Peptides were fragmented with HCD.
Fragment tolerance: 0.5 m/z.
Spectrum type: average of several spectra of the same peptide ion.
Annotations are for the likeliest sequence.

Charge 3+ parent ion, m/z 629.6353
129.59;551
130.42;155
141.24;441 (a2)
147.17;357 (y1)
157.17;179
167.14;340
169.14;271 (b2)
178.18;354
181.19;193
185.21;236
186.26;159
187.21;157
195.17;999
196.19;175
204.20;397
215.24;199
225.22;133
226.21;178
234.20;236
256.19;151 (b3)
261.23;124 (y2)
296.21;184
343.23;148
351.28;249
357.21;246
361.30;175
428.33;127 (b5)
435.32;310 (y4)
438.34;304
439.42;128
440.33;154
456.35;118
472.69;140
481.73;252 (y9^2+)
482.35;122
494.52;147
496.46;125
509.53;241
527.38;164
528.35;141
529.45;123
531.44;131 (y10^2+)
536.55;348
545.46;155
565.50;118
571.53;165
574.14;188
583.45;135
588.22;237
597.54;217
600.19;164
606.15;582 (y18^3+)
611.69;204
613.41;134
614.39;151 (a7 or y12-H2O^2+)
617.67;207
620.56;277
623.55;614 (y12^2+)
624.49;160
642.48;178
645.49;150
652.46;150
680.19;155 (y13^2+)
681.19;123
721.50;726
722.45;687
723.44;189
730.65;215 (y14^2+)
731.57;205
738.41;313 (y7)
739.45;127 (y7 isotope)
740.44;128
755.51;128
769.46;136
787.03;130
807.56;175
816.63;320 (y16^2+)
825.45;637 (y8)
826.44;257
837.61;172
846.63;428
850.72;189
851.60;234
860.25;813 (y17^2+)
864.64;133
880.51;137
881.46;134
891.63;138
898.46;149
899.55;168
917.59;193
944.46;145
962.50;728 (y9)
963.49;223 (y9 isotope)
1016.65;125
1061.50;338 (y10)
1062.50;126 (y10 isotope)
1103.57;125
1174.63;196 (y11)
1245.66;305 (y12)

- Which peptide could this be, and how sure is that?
  APSGDTIALVHSGMDSSNK
ID confidence: almost certain
Alternatives: none in contention